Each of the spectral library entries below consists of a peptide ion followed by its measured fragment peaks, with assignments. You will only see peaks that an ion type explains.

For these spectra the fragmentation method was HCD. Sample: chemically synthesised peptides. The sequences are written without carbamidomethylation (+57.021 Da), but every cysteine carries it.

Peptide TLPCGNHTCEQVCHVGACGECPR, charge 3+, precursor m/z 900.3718
187.1442/102 "a2",
215.1391/58 "b2",
432.2011/11 "y3",
571.7430/20 "y10^2",
651.7612/12 "y11^2",
778.2959/15 "y6",
828.9941/1000 "y21^3",
847.8491/41 "b14^2",
866.6923/17 "y22^3",
894.3682/48 "p-18^3",
894.6985/98 "p-17^3",
897.3797/69 "b15^2",
906.3557/107 "y8",
909.8633/18 "y15^2",
960.3870/23 "y16^2",
1005.4243/25 "y9",
1028.9174/10 "y17^2",
1029.4159/24 "y17^2 iso1",
1085.9342/12 "y18^2",
1114.4449/20 "y19^2",
1142.4825/11 "y10",
1194.4617/17 "y20^2",
1194.9540/28 "y20^2 iso1",
1242.9883/194 "y21^2"
Certainty: secure, 99%

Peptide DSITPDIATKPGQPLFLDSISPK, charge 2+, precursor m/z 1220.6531
244.1653/123 "y2",
331.1984/120 "y3",
417.1987/79 "b4",
531.3133/249 "y5",
626.3481/66 "int(PDIATK)",
724.3559/47 "b7-18",
742.3667/101 "b7",
795.3936/36 "b8-18",
813.4023/106 "b8",
849.9857/25 "y16^2",
896.4311/34 "b9-18",
906.5118/232 "y17^2",
914.4445/107 "b9",
1012.5557/338 "y19^2",
1042.5452/251 "b10",
1063.0939/106 "y20^2",
1099.0720/54 "b21^2",
1116.6173/102 "y10",
1119.6340/30 "y21^2",
1163.1519/355 "y22^2",
1211.6584/467 "p-18^2",
1212.1361/1000 "p-17^2",
1324.6808/66 "b13",
1398.7625/462 "y13",
1526.8553/60 "y14",
1627.9259/45 "y15",
1794.9733/31 "b17",
1909.9829/64 "b18"
Certainty: secure, 99%

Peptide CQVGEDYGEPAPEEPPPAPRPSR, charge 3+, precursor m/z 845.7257
133.0431/45 "a1",
259.0927/20 "int(EE)",
261.1021/21 "a2",
272.0692/57 "b2-17",
289.0964/514 "b2",
306.6818/57 "y5^2",
360.1681/48 "a3",
371.1373/32 "b3-17",
388.1652/334 "b3",
390.7272/27 "y7^2",
439.2524/45 "y8^2",
445.1872/33 "b4",
487.7805/435 "y9^2",
552.3024/25 "y10^2",
557.2010/16 "b5-17",
574.2316/69 "b5",
665.3497/200 "y12^2",
689.2596/59 "b6",
749.3942/419 "y14^2",
805.4059/31 "y15-17^2",
813.9171/38 "y15^2",
814.4177/45 "y15^2 iso1",
839.7240/580 "p-18^3",
840.0537/1000 "p-17^3",
842.4264/221 "y16^2",
852.3160/33 "b7",
923.9594/189 "y17^2",
974.5540/25 "y9",
981.4747/187 "y18^2",
1038.3871/86 "b9",
1045.9919/85 "y19^2",
1074.5040/786 "y20^2",
1124.0431/595 "y21^2",
1206.4739/35 "b11",
1561.6248/49 "b14"
Certainty: secure, 99%